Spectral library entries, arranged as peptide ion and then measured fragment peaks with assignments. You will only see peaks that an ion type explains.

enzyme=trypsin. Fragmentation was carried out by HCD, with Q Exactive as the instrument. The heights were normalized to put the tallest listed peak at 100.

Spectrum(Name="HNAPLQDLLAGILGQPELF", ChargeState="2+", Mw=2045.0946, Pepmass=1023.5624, msms=[(166.086,7,"y1"),(186.087,5,"NA internal"),(199.108,23,"PE-CO internal"),(227.103,100,"PE internal"),(242.150,5,"LQ internal"),(252.109,7,"b2"),(279.170,20,"y2"),(299.171,10,"LGQ internal"),(305.136,6,"b3-H2O"),(323.146,8,"b3"),(339.203,4,"PLQ internal"),(340.187,58,"PEL internal"),(454.231,5,"PLQD internal"),(487.256,6,"y4-H2O"),(501.773,8,"b9^2"),(505.266,76,"y4"),(537.290,8,"b10^2"),(565.802,14,"b11^2"),(615.314,4,"y5-H2O"),(622.345,5,"b12^2"),(661.343,5,"b6"),(776.369,11,"b7"),(889.453,14,"b8"),(974.546,5,"a9"),(1002.538,18,"b9"),(1073.575,19,"b10"),(1130.596,26,"b11"),(1215.686,6,"a12"),(1243.681,27,"b12"),(1356.764,15,"b13"),(1413.789,7,"b14"),(1524.826,5,"b15-NH3"),(1541.846,34,"b15")])
Estimated confidence: probable, 90%